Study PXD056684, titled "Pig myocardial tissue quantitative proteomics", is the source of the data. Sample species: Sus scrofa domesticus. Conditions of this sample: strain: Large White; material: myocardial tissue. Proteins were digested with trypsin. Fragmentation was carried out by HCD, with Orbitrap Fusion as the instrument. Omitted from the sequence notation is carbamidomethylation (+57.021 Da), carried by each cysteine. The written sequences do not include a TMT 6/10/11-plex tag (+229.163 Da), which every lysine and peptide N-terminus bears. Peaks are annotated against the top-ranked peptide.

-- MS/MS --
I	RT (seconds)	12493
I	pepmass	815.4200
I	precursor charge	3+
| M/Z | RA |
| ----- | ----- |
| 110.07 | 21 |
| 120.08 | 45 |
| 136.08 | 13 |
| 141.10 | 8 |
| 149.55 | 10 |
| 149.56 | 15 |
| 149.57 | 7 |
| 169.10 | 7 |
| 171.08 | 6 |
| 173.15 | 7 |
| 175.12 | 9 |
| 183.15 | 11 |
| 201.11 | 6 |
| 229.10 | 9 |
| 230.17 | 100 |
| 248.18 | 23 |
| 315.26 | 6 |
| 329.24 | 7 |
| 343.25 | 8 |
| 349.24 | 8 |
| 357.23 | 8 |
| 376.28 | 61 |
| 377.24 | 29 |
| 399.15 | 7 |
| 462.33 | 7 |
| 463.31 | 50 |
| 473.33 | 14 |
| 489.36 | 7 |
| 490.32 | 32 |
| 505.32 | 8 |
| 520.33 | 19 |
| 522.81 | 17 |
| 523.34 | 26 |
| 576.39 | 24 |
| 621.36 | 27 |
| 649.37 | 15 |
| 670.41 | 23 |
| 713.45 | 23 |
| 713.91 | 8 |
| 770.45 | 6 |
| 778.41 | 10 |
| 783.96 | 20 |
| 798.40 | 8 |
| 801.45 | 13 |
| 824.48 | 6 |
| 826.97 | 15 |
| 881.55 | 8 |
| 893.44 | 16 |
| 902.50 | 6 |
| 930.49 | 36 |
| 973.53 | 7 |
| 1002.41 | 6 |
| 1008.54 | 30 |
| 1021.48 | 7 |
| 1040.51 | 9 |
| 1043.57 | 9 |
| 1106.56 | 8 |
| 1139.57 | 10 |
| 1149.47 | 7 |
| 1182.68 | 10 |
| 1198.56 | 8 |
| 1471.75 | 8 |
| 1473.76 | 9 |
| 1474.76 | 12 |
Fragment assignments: 376.28 -> y1 | 463.31 -> y2 | 576.39 -> y3 | 713.45 -> y4 | 357.23 -> y4 2+ | 1182.68 -> y8 | 1002.41 -> b6 | 1149.47 -> b7 | 824.48 -> y5-NH3 | 1198.56 -> b8-CH4SO | 110.07 -> imm(H) | 120.08 -> imm(F) | 230.17 -> cleaved tag
Matches:
  M[+15.9949]M[+15.9949]DFDTFLPMLQHISK (high)
PTMs: oxidation on M1 and oxidation on M2
Molecular formula: C104[13C]8H176N22[15N]2O30S3
Intensity explained: 36%
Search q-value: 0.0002
Observed mass: 2443.238 Da
Order taken from the database: M1-T6, P9-Q12